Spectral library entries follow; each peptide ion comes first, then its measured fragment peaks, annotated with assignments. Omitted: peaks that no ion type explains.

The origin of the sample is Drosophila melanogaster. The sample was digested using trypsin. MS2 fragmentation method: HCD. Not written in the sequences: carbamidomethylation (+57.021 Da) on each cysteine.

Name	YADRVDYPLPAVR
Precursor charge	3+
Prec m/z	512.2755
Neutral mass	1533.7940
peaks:
136.08/0.503 "immonium Y"
141.10/0.022 "PA-CO internal"
158.09/0.018 "y1-NH3+"
169.10/0.051 "PA internal"
175.12/0.218 "y1+"
183.15/0.091 "PL-CO internal"
207.11/0.047 "a2+"
211.14/0.036 "PL internal"
221.64/0.059 "y4++"
235.11/0.020 "b2+"
251.10/0.031 "DY-CO internal"
257.16/0.021 "y2-NH3+"
268.17/0.037 "PAV internal"
274.19/0.019 "y2+"
279.10/0.032 "DY internal"
328.20/0.016 "y3-NH3+"
345.23/0.073 "y3+"
371.21/0.015 "DRV internal"
424.27/0.014 "y4-H2O+"
425.25/0.067 "y4-NH3+"
442.28/1.000 "y4+"
486.23/0.021 "DRVD internal"
490.73/0.014 "b8++"
506.24/0.020 "b4+"
555.36/0.091 "y5+"
652.42/0.141 "y6+"
686.38/0.015 "y12++"
686.88/0.016 "y12++ isotope"
702.33/0.014 "b6-H2O+"
720.33/0.398 "b6+"
815.48/0.014 "y7+"
855.40/0.044 "a7+"
865.39/0.018 "b7-H2O+"
883.40/0.499 "b7+"
1065.54/0.032 "a9+"
1093.53/0.022 "b9+"
Probability: 0.99

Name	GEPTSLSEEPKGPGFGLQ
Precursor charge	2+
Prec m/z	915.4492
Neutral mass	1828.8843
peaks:
120.08/0.362 "immonium F"
147.08/0.471 "y1+"
268.13/0.259 "PTS-H2O internal"
286.14/0.160 "PTS internal"
472.21/0.168 "b5+"
567.28/0.184 "b6-H2O+"
618.33/0.276 "y6+"
675.35/0.420 "y7+"
803.45/0.159 "y8+"
900.50/1.000 "y9+"
1029.54/0.211 "y10+"
1158.58/0.209 "y11+"
1245.61/0.595 "y12+"
1445.73/0.208 "y14+"
Probability: 0.99

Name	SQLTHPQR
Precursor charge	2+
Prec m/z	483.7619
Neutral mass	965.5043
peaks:
110.07/1.000 "immonium H"
158.09/0.203 "y1-NH3+"
175.12/0.920 "y1+"
216.10/0.832 "b2+"
400.23/0.854 "y3+"
537.29/0.255 "y4+"
638.34/0.507 "y5+"
751.42/0.807 "y6+"
Probability: 0.99